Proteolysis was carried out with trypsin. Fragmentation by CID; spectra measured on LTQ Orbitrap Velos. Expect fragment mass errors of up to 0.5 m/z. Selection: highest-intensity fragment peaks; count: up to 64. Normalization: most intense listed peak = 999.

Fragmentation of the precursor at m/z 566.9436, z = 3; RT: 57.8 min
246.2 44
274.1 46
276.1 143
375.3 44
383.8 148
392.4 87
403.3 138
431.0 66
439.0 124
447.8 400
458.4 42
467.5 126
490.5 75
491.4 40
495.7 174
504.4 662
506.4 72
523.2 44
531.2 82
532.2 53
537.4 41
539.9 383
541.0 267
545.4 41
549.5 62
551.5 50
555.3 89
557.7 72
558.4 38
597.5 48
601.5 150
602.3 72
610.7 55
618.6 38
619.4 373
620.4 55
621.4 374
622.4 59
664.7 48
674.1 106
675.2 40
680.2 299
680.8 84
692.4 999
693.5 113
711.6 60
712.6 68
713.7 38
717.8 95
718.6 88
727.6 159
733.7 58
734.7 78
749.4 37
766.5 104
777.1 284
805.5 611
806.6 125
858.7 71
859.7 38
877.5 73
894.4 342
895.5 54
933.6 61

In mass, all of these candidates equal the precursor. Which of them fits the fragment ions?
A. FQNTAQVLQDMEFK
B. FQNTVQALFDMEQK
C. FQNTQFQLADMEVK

Option C.

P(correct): 0.99
Peak annotations:
246.2 y2
276.1 b2
375.3 y3
383.8 b6++
403.3 y7++
439.0 b7-H2O++
447.8 b7++
467.5 y8++
504.4 b8++
506.4 y4
539.9 b9++
597.5 b10++
619.4 b5
620.4 b5 M+1
621.4 y5
622.4 y5 M+1
692.4 y6
693.5 y6 M+1
712.6 y12++
718.6 b12-H2O++
727.6 b12++
766.5 b6
777.1 b13++
805.5 y7
806.6 y7 M+1
894.4 b7
895.5 b7 M+1
933.6 y8